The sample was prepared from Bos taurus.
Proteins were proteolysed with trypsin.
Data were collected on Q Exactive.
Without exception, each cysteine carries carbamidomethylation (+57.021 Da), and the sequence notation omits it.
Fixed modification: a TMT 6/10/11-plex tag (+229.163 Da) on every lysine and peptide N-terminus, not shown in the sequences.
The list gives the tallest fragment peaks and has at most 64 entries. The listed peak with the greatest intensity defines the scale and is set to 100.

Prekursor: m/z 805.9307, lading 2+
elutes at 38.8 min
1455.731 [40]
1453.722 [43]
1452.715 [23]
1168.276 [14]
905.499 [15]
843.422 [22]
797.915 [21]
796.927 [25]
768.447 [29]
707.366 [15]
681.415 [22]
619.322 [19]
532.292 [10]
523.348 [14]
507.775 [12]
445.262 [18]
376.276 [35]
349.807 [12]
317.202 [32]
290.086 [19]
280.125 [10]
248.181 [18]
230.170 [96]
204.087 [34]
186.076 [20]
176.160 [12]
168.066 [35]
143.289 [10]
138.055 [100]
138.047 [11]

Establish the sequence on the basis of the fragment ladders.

Precursor (2+) at m/z 805.9307: neutral mass 1609.847 Da.

y series | from C-terminus | start H2O + H+ (19.018):
y1 376.276: +357.258 = K(+229.16)
y2 523.348: +147.072 = F
y4 681.415: +158.067 = possibly A + S, or G + T
y5 768.447: +87.032 = S
y6 905.499: +137.052 = H
From the final y ion to the whole peptide (MH+): 705.36 = unidentified residues

b series, read from the N-terminus, beginning at a proton (1.007):
b1 317.202: +316.195 = S with the terminal +229.16
b2 445.262: +128.060 = Q
b3 532.292: +87.030 = S
b4 619.322: +87.030 = S
b6 843.422: +224.100 = possibly H + S

The complement of y 905.499 lies 87.04 from b 619.322: S

That gives SQSSSHS[gap 158.067]FK; these steps do not settle the rest.

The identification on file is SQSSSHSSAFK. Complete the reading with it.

- SA: calculated 158.069, observed 158.067
Calculated mass 1609.847 Da; observed 1609.847 Da.

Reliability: 99%
Explained peaks: 230.170: tag ion, 317.202: b1+, 376.276: y1+, 445.262: b2+, 523.348: y2+, 532.292: b3+, 619.322: b4+, 681.415: y4+, 768.447: y5+, 796.927: prec-H2O++, 843.422: b6+, 905.499: y6+